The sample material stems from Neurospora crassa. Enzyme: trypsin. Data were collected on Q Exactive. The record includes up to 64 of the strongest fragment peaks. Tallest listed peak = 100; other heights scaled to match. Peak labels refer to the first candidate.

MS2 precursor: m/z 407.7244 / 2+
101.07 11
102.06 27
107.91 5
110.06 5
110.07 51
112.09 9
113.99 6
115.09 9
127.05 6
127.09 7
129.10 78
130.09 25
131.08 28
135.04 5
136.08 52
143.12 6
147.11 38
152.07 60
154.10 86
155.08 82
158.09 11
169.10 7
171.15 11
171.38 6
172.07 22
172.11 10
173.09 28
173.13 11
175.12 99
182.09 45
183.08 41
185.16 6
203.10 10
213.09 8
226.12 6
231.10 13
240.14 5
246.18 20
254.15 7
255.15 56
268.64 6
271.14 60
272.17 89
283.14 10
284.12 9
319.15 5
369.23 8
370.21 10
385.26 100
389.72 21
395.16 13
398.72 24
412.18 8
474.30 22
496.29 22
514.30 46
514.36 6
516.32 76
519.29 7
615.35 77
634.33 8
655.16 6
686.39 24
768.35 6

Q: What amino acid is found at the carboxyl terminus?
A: R, arginine.

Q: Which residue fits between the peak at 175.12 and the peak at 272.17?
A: With a residue mass of 97.05, proline (P) matches the gap of 97.05.

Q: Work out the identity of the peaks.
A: 101.07 is a(1) | 102.06 is E immonium | 112.09 is R-NH3 immonium | 155.08 is internal AT-H2O | 158.09 is y(1)-NH3 | 172.11 is a(2) | 173.09 is internal AT | 175.12 is y(1) | 182.09 is b(2)-H2O | 183.08 is b(2)-NH3 | 203.10 is internal TE-CO | 213.09 is internal TE-H2O | 231.10 is internal TE | 255.15 is y(2)-NH3 | 272.17 is y(2) | 283.14 is b(3)-H2O | 284.12 is b(3)-NH3 | 385.26 is y(3) | 398.72 is precursor-H2O²⁺ | 412.18 is b(4)-H2O | 496.29 is y(4)-H2O | 514.30 is y(4) | 615.35 is y(5) | 686.39 is y(6)

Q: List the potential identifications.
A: QATELPR
Match probability: 99%
Could also be: n/a

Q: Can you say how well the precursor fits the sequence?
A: The error is -0.3 ppm, given a calculated m/z of 407.7245.

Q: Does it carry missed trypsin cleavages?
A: Count: 0.

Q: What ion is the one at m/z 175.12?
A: For m/z 175.12, the assignment is y(1): the last residue (R), charge 1+.

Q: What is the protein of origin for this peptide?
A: Histidine biosynthesis trifunctional protein (his-3, P07685), residues 724 to 730.